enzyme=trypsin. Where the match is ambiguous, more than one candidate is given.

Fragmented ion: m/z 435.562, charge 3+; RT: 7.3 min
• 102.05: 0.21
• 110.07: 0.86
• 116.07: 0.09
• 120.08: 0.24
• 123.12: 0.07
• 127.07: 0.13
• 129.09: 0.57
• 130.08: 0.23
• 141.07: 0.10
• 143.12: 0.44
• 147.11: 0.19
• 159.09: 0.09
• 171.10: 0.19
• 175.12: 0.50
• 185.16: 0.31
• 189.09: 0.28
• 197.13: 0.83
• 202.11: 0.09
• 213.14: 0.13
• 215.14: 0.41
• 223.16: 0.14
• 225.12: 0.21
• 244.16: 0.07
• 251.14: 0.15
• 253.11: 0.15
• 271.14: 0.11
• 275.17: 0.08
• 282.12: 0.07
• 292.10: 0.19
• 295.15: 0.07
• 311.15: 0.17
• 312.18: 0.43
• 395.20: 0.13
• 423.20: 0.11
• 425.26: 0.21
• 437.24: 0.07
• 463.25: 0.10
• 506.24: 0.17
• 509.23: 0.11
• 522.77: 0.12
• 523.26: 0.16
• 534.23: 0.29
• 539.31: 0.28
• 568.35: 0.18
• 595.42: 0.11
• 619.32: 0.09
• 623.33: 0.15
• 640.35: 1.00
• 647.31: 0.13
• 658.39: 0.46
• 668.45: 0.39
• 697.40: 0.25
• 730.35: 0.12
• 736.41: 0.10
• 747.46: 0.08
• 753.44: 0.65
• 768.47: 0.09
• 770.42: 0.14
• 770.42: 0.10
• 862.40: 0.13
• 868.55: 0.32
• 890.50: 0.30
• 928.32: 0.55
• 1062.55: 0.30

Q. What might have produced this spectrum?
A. ELGDHITNLHR
Confidence: almost certain, 99%

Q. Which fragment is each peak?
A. {"102.05": "a1", "110.07": "H immonium", "175.12": "y1", "215.14": "a2", "295.15": "y2-NH3", "312.18": "y2", "423.20": "int(LGDH)", "425.26": "y3", "437.24": "y7-NH3++", "522.77": "y9-H2O++", "523.26": "y9-NH3++", "534.23": "b5-H2O", "539.31": "y4", "623.33": "y5-NH3", "640.35": "y5", "647.31": "b6-H2O", "736.41": "y6-NH3", "753.44": "y6", "862.40": "b8-H2O", "890.50": "y7", "1062.55": "y9"}